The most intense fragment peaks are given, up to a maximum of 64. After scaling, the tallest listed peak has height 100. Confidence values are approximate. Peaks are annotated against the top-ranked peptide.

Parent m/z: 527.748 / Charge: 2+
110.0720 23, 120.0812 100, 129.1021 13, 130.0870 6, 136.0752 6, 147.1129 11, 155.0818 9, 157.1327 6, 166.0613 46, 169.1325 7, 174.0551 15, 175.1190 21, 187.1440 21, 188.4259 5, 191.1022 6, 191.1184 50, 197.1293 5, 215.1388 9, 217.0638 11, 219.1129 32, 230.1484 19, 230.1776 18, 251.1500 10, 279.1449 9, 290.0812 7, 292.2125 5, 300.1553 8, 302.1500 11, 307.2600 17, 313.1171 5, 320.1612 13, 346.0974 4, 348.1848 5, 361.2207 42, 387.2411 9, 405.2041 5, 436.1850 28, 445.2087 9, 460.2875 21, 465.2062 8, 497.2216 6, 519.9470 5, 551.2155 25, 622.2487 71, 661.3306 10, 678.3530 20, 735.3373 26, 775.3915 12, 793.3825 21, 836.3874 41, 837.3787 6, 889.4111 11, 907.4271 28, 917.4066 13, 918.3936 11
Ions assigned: {"147.1129": "y1", "436.1850": "y3", "551.2155": "y4", "622.2487": "y5", "735.3373": "y6", "836.3874": "y7", "907.4271": "y8", "219.1129": "b2", "320.1612": "b3", "129.1021": "y1-H2O", "130.0870": "y1-NH3", "889.4111": "y8-H2O", "445.2087": "y8-H2O²⁺", "302.1500": "b3-H2O", "191.1184": "a2", "187.1440": "internal-TL-CO", "197.1293": "internal-TL-H2O", "215.1388": "internal-TL", "290.0812": "internal-C[Carbamidomethyl]E", "300.1553": "internal-LAD", "120.0812": "imm. F"}
Suggested sequence: FATLADC[Carbamidomethyl]EK - 0.99
Theoretical neutral mass: 1053.4801 Da
Share of listed intensity explained: 55%
Backbone bonds with an ion: 7 of 8
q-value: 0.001
Observed mass: 1053.481 Da
Order not fixed by the main ion series: C7-E8

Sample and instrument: The sample originates from Ixodes ricinus. Sample conditions: material: whole tick protein extract (pooled ticks). The protein sample was treated with trypsin for digestion. These are HCD spectra acquired on Q Exactive HF.